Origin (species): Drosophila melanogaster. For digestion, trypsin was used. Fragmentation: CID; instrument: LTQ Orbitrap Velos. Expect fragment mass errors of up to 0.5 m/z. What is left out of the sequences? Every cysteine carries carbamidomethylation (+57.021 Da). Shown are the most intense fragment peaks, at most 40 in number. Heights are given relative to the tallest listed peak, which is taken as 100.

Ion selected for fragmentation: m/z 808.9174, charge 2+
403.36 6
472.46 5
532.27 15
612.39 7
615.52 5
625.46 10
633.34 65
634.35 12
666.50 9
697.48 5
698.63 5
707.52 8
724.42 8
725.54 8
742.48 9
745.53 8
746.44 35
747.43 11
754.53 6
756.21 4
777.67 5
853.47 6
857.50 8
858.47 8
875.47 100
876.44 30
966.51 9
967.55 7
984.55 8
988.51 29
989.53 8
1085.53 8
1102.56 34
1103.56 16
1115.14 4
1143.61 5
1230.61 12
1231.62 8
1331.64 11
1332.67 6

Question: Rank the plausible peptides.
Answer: VSVTQNIEITENNR
Posterior probability: 99%

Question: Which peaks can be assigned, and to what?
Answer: [(403.36, "y3"), (532.27, "y4"), (612.39, "b6-NH3"), (633.34, "y5"), (634.35, "y5 M+1"), (666.50, "y11^2"), (724.42, "b7-H2O"), (742.48, "b7"), (746.44, "y6"), (747.43, "y6 M+1"), (853.47, "b8-H2O"), (857.50, "y7-H2O"), (858.47, "y7-NH3"), (875.47, "y7"), (876.44, "y7 M+1"), (966.51, "b9-H2O"), (984.55, "b9"), (988.51, "y8"), (989.53, "y8 M+1"), (1102.56, "y9"), (1103.56, "y9 M+1"), (1230.61, "y10"), (1231.62, "y10 M+1"), (1331.64, "y11"), (1332.67, "y11 M+1")]